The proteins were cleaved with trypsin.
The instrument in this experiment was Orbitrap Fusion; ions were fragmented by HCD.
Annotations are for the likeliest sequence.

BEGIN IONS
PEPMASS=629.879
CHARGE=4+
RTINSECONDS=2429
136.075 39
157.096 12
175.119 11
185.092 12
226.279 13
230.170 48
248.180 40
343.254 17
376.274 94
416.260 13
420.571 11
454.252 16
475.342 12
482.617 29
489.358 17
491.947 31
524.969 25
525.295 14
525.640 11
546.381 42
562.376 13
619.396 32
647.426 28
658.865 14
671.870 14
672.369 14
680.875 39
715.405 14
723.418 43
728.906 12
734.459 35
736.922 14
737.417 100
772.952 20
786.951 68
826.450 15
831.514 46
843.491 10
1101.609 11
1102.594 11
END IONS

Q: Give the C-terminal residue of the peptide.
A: K (lysine).

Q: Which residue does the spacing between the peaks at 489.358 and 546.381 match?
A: A residue mass of 57.021, that of glycine (G), matches the observed gap of 57.023.

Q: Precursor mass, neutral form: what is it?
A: Multiplying (m/z − 1.00728) by 4 gives a neutral mass of 2515.487 Da.

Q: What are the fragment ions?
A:
y1: 376.274
y2: 489.358
y3: 546.381
y4: 647.426
y5: 734.459
y6: 831.514
y6++: 416.260
b6+++: 420.571
b7++: 680.875
b7+++: 454.252
b8++: 737.417
b8+++: 491.947
b9++: 786.951
b9+++: 524.969
b10++: 843.491
b7-H2O++: 671.870
b8-NH3++: 728.906
internal PS-CO: 157.096
internal PS: 185.092
cleaved tag: 230.170
b7-H2O++ 13C: 672.369

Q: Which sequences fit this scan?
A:
1. [TMT6plex]-REEK[TMT6plex]EETLVIPSTGIK[TMT6plex] - 99%

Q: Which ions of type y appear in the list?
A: y1, y2, y3, y4, y5 and y6.

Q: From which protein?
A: Protein LTV1 homolog (LTV1, Q96GA3), residues 93 to 108.

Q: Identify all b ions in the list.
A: b6, b7, b8, b9 and b10.

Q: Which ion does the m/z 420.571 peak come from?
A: m/z 420.571 is b6+++: the first 6 residues (REEKEE), charge 3+.